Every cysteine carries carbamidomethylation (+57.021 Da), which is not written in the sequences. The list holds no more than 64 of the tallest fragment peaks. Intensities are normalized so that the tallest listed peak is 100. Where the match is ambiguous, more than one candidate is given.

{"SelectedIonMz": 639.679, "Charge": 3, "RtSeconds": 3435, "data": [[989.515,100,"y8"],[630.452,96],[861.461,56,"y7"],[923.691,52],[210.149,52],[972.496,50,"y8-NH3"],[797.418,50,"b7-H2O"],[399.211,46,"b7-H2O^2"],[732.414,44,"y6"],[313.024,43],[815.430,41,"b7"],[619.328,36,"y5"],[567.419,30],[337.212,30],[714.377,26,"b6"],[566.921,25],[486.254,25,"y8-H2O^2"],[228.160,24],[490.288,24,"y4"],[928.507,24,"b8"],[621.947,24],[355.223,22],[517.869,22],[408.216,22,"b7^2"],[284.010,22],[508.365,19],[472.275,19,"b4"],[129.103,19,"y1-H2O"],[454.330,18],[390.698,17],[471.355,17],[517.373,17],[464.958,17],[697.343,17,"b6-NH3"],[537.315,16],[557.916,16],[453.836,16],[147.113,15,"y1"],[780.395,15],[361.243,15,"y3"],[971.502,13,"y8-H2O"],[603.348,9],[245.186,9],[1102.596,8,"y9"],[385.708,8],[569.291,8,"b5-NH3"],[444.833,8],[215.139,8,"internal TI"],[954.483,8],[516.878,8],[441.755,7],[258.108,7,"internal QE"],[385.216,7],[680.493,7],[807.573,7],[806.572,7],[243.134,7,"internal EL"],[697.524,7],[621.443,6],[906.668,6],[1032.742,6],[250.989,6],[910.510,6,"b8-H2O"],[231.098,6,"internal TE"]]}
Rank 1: KTELNQTIQELEETLK (0.99)
Modified residues: none
Share of listed intensity explained: 49%
Bonds covered: 10 of 15
From protein: Homer protein homolog 1 (HOMER1, Q86YM7)
Residues: 246-261
Species: Homo sapiens
Observed mass: 1916.015 Da
Residues whose order the peaks leave open: K1-L4, N5-Q6, T14-L15

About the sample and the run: The sample is from Homo sapiens. MS2 fragmentation method: HCD.